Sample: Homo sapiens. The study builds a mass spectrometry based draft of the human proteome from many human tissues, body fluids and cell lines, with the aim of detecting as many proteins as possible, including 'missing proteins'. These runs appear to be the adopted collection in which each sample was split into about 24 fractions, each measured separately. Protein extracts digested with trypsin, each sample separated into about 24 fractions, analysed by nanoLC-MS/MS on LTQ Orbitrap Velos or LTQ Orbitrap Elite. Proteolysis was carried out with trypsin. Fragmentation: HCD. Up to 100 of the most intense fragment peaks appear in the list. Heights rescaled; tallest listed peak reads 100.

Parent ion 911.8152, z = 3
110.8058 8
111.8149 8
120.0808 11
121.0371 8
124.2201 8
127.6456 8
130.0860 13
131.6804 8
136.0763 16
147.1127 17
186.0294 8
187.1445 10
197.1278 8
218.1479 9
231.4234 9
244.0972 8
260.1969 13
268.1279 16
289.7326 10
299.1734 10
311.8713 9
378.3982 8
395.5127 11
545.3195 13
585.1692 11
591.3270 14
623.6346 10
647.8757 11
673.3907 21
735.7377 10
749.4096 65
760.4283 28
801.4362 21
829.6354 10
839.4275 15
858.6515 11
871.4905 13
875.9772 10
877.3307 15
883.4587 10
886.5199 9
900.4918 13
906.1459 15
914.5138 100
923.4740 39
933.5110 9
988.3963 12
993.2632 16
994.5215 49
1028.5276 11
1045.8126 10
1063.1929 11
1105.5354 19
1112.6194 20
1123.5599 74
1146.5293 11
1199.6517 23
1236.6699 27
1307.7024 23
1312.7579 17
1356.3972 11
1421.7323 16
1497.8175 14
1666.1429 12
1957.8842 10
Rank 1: ADRIITMLPTSINAIEAYSGAN(+0.98)GILK [99%]
PTMs: deamidation on N22; Theoretical neutral mass: 2732.4419 Da; Share of listed intensity explained: 59%; Protein match: 3-hydroxyisobutyrate dehydrogenase, mitochondrial (HIBADH, P31937); Location: 96-121; Organism: Homo sapiens
Fragment matches: 147.1127 [y1]; 260.1969 [y2]; 187.1445 [y3^2+]; 673.3907 [y7]; 760.4283 [y8]; 923.4740 [y9]; 994.5215 [y10]; 1123.5599 [y11]; 1236.6699 [y12]; 1307.7024 [y13]; 1421.7323 [y14]; 801.4362 [b7]; 914.5138 [b8]; 1112.6194 [b10]; 1199.6517 [b11]; 1497.8175 [b14]; 749.4096 [b14^2+]; 130.0860 [y1-17]; 591.3270 [b11-18^2+]; 647.8757 [b12-18^2+]; 886.5199 [a8]; 906.1459 [precursor-17^3+]; 299.1734 [INA internal]; 136.0763 [immonium Y]